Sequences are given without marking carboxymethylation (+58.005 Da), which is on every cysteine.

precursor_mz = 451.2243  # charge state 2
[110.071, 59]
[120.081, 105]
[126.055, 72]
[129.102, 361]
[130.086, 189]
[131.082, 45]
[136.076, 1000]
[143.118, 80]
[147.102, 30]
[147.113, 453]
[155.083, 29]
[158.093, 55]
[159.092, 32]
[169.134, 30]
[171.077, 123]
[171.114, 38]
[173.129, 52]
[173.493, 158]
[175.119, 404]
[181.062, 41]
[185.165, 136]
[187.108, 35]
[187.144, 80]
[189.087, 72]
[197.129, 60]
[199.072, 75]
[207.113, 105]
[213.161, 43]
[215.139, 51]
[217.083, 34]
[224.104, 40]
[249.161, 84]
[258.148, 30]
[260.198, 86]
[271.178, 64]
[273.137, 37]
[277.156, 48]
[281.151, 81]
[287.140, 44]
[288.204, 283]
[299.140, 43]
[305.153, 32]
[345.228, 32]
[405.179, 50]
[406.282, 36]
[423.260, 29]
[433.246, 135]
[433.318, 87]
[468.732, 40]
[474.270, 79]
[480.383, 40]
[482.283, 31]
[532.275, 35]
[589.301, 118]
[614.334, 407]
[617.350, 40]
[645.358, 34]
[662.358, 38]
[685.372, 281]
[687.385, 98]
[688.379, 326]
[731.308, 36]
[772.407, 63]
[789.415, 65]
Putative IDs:
* ESAYYLR | 98%
Modified residues: none; Formula: C41H60N10O13; Calculated mass: 900.4341 Da; Precursor error: -0.1 ppm; Cleavages seen: 5 of 6; Protein's organism: Homo sapiens; Precursor neutral mass: 900.434 Da
Assignments:
ion	m/z
imm(Y)	136.08
y1-NH3	158.09
y1	175.12
a2	189.09
b2-H2O	199.07
b2	217.08
y2-NH3	271.18
y2	288.20
y4	614.33
y5	685.37
y6	772.41

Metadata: The sample material stems from Homo sapiens. Recorded for this sample: material: immortalized podocytes, streptavidin pulldown; treatment: BioID bait Cdc42; genotype: wild type. enzyme=trypsin. Data were collected on Orbitrap Fusion.